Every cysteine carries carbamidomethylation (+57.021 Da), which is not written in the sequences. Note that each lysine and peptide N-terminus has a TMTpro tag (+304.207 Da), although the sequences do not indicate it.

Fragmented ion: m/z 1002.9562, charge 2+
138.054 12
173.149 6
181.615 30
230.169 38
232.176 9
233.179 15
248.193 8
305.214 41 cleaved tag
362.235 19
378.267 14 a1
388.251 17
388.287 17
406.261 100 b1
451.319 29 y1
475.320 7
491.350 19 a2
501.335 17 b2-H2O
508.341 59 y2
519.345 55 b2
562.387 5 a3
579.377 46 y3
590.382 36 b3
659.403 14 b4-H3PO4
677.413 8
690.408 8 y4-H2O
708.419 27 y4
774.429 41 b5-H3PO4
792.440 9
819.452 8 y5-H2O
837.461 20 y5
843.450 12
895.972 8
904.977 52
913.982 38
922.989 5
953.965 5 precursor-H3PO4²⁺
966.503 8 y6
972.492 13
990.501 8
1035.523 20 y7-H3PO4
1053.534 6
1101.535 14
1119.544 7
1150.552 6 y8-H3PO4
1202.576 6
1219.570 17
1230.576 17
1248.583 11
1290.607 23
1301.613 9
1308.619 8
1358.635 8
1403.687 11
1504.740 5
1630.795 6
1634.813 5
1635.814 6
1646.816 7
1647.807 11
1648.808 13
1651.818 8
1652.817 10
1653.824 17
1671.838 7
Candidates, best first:
- TIAS[Phospho]DS[Phospho]EEEAGK: 0.99
PTMs: phosphorylation on S4 and phosphorylation on S6 | Calculated mass: 2003.8987 Da | Error: -0.4 ppm | Explained intensity: 51% | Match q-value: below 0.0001 | Source protein: Protein IWS1 homolog (IWS1, Q96ST2) | Position in protein: 435-446 | Measured neutral mass: 2003.898 Da

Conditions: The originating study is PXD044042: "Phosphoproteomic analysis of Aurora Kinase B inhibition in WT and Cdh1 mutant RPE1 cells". Sample origin: Homo sapiens. Sample conditions: strain: RPE1; material: cells; tmt mix: wild type and Cdh1 mutant, barasertib and untreated. Digestion was done with trypsin. The measurements used Orbitrap Eclipse as the mass spectrometer and HCD for fragmentation.